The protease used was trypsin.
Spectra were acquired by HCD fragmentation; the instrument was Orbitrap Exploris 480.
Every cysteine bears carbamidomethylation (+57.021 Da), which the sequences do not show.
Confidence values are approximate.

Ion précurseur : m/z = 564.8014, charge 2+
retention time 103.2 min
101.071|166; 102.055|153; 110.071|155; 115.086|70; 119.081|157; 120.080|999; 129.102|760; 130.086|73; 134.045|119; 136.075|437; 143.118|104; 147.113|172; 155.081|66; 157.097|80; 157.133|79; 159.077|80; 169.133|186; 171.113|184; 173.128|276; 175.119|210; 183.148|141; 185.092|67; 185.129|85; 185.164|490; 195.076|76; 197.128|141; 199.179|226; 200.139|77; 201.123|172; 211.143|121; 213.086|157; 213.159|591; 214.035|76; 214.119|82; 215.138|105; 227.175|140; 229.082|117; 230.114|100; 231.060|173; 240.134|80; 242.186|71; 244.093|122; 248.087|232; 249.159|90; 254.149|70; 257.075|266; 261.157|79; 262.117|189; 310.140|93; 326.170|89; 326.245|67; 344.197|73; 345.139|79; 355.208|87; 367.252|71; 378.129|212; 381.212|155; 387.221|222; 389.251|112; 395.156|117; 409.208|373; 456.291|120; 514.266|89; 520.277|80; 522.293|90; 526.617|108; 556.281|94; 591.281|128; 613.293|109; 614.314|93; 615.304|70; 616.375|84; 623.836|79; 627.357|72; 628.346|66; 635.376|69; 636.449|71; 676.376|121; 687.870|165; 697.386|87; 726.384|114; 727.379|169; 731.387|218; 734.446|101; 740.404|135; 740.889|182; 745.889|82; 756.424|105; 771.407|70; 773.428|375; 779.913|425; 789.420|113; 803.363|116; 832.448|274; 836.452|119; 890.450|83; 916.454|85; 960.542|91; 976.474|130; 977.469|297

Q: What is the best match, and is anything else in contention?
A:
1. VILPDPVFND [0.99]

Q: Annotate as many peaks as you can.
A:
F immonium	120.08
y1	134.05
a2	185.16
b2	213.16
y2-17	231.06
y2	248.09
internal PDP	310.14
internal LPD	326.17
b3	326.25
internal PVF	344.20
y3-17	378.13
y3	395.16
internal PDPV	409.21
p-17^2	556.28
y5	591.28
b6	635.38
b7	734.45
y7	803.36
y8	916.45

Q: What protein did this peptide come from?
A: Small ribosomal subunit protein uS7 (rpsG, Q8A473, Bacteroides thetaiotaomicron), residues 10 to 19 (other genes whose proteins hold it: 1).

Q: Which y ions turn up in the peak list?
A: y1, y2, y3, y5, y7 and y8.